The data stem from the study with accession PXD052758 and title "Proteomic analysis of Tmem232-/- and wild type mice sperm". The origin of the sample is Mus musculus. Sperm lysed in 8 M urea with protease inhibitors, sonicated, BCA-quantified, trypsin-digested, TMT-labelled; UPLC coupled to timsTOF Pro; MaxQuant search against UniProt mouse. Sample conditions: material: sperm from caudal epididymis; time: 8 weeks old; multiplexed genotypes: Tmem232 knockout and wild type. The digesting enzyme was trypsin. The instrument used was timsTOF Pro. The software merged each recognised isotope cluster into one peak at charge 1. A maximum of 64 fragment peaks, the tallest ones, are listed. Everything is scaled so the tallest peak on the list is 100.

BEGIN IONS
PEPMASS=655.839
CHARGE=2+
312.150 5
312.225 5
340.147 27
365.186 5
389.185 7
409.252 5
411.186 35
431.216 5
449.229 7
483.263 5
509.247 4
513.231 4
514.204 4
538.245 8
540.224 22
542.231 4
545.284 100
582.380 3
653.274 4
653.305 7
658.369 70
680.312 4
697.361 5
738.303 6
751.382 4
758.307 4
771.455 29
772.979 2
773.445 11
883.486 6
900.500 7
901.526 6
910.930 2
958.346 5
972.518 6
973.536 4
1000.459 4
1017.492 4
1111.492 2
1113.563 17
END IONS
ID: (-17.03)-QVEAELLPC(+57.02)LR
Est. probability: 0.99
Could also be: none found
Modified residues: cyclisation to pyroglutamate on the N-terminus and carbamidomethylation on C9 | Theoretical neutral mass: 1309.6700 Da | Backbone bonds with an ion: 5 of 10 | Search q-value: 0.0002 | Protein match: Aflatoxin B1 aldehyde reductase member 2 (Akr7a2, Q8CG76) | Position in protein: 214-224 | Species: Mus musculus | Neutral mass: 1309.663 Da
Matched peaks: 312.15 is a_3, 340.15 is b_3, 411.19 is b_4, 540.22 is b_5, 545.28 is y_4, 653.31 is b_6, 658.37 is y_5, 771.46 is y_6, 883.49 is y_7-NH3, 900.50 is y_7